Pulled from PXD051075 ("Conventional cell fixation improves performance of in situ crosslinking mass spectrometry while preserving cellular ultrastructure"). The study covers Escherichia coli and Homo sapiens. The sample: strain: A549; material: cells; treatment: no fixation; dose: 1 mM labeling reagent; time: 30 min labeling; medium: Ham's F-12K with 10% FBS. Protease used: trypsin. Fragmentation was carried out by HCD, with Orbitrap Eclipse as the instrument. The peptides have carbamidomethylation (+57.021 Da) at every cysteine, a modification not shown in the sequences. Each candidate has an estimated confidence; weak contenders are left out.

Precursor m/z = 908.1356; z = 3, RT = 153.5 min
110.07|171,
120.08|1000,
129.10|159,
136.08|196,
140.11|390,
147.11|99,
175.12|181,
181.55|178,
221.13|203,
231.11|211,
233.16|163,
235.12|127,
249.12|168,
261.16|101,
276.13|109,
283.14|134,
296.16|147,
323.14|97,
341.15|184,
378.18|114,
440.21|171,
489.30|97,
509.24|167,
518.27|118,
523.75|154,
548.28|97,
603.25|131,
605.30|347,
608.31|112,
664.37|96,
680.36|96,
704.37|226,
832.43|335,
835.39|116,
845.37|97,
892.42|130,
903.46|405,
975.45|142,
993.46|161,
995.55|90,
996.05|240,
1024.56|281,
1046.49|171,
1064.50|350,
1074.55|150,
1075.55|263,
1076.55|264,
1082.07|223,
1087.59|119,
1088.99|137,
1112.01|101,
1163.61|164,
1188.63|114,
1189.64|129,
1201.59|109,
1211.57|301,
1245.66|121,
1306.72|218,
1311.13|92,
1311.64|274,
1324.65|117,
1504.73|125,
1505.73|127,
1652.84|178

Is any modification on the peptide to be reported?
Yes: propionylation on K15.

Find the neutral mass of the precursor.
It is 2721.385 Da, since (m/z − 1.00728) × 3 gives that value.

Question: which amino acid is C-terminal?
Arginine [R].

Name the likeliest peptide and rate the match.
FQNVADLHLYLYSAK[+56.0262]AQVSGQSAR
Certainty: 90%

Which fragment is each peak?
120.08 -> Imm-F; 903.46 -> y(9); 605.30 -> y(6); 832.43 -> y(8); 704.37 -> y(7); 1082.07 -> y(19)++; 136.08 -> Imm-Y; 175.12 -> y(1); 110.07 -> Imm-H; 1245.66 -> y(12); 1087.59 -> y(10); 518.27 -> y(5); 1201.59 -> b(10); 276.13 -> b(2)

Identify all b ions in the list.
b2 and b10.